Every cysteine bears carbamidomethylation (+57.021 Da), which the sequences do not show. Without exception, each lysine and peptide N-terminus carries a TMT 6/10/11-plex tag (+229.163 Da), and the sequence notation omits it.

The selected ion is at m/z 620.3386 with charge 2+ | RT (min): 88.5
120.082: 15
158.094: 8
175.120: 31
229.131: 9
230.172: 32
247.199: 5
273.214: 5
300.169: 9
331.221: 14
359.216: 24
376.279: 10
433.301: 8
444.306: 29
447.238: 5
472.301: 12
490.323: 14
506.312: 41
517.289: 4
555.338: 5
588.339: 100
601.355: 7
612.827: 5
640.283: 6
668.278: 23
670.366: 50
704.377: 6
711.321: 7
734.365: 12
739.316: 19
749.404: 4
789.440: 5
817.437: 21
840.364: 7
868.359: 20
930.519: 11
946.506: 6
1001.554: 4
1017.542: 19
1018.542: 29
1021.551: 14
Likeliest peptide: EIM[+15.9949]DFLAR - 0.99
Calculated mass: 1238.6532 Da; Share of listed intensity explained: 65%; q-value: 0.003; From protein: ABC transporter related (Dhaf_4465, B8FVR6); Protein positions: 601-608; Protein's organism: Desulfitobacterium hafniense; Measured neutral mass: 1238.663 Da
Identified fragments: {"F immonium": 120.082, "y1-NH3": 158.094, "y1": 175.120, "y2-NH3": 229.131, "tag ion": 230.172, "a1": 331.221, "b1": 359.216, "a2": 444.306, "b2": 472.301, "y4": 506.312, "b3-CH4SO": 555.338, "p-CH4SO++": 588.339, "b4-CH4SO": 670.366, "y6-CH4SO": 704.377, "b4": 734.365, "b5-CH4SO": 817.437, "b6-CH4SO": 930.519, "b7-CH4SO": 1001.554}

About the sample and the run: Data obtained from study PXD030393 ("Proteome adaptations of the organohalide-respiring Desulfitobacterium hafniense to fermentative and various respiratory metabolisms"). Species: Desulfitobacterium hafniense DCB-2. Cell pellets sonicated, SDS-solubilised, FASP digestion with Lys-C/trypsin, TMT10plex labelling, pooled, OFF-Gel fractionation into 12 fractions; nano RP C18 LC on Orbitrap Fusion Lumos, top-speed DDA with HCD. Experimental condition: strain: DCB-2; material: cells; extract: OFF-Gel peptide fraction; fraction: 01. Cleaved with trypsin. Precursors were fragmented using HCD; instrument: Orbitrap Fusion Lumos.